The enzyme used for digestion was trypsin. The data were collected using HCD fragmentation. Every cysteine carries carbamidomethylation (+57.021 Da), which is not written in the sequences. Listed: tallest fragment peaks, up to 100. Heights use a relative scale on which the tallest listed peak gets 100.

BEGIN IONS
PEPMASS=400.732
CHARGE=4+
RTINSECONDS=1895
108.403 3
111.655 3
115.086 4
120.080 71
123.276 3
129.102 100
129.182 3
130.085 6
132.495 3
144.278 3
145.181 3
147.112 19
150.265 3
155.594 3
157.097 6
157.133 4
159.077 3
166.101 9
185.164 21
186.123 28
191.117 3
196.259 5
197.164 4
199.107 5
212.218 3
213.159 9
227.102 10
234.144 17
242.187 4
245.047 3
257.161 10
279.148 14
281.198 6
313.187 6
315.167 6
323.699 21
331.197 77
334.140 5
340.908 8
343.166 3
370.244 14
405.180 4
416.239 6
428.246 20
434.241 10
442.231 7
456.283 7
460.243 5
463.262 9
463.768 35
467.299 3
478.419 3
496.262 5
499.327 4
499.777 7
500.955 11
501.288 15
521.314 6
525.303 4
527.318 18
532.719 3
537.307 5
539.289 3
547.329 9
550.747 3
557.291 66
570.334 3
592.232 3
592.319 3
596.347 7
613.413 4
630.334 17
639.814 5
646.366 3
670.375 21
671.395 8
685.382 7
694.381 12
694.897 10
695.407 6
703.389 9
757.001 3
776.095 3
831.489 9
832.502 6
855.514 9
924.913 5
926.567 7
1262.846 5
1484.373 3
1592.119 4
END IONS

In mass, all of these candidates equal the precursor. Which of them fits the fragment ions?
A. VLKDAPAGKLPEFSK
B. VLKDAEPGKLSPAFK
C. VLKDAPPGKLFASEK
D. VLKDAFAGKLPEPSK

D, i.e. VLKDAFAGKLPEPSK. Matched b and y ions by option: 11 for A, 9 for B, 9 for C and 18 for D.

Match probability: 0.99
Interpreted peaks: 120.080 immonium F | 129.102 y1-H2O | 130.085 y1-NH3 | 147.112 y1 | 157.097 y3-H2O++ | 166.101 y3++ | 185.164 a2 | 186.123 internal-GK | 199.107 internal-PE-CO | 213.159 b2 | 227.102 internal-PE | 234.144 y2 | 242.187 internal-LK | 257.161 internal-AGK | 279.148 y5++ | 313.187 y3-H2O | 315.167 internal-KDA | 331.197 y3 | 334.140 internal-DAF | 370.244 internal-AGKL | 428.246 y8++ | 442.231 y4-H2O | 456.283 b4 | 460.243 y4 | 463.262 y13+++ | 463.768 y9++ | 499.327 a5 | 500.955 y14+++ | 501.288 y14+++ iso1 | 527.318 b5 | 537.307 y10++ | 539.289 y5-H2O | 557.291 y5 | 630.334 y12++ | 670.375 y6 | 685.382 y13-H2O++ | 694.381 y13++